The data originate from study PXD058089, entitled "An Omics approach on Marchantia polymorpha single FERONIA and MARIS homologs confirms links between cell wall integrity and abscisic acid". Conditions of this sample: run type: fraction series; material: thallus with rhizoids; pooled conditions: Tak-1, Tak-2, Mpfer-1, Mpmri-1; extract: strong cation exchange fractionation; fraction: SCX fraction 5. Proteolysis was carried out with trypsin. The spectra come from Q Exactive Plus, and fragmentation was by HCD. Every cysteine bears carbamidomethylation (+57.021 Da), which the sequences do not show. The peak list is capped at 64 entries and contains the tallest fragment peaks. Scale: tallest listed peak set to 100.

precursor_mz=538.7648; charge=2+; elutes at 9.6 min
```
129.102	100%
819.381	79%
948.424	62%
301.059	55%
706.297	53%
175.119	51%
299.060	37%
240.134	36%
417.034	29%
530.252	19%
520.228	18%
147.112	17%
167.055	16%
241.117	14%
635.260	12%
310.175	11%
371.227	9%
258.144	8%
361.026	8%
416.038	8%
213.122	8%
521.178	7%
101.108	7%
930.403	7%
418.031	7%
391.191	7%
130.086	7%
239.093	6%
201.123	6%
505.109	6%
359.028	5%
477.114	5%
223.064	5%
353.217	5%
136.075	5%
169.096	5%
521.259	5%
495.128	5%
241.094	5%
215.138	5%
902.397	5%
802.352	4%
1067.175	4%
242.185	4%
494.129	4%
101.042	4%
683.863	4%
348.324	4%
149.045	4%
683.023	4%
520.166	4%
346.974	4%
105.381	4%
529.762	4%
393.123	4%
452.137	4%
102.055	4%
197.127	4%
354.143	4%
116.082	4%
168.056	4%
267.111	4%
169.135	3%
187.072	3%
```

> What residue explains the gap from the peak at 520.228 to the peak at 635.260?
Observed difference: 115.032. Matching residue: aspartate (D). Residue mass: 115.027.

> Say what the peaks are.
y1 +R 175.119, y3 +TD 391.191, y4 +E 520.228, y5 +D 635.260, y6 +A 706.297, y7 +I 819.381, y8 +E 948.424, b2 +KE 258.144, b3 +I 371.227, b8 902.397, y7-17 802.352, y8-18 930.403, b2-18 240.134, b2-17 241.117, b3-18 353.217, b4-17(2+) 213.122, a1 101.108, precursor-18(2+) 529.762, precursor-17(2+) 530.252, AD internal 187.072, E immonium 102.055

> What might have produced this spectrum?
1) KEIADETDR, 99%

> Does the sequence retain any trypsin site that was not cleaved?
1, C-terminal to K1.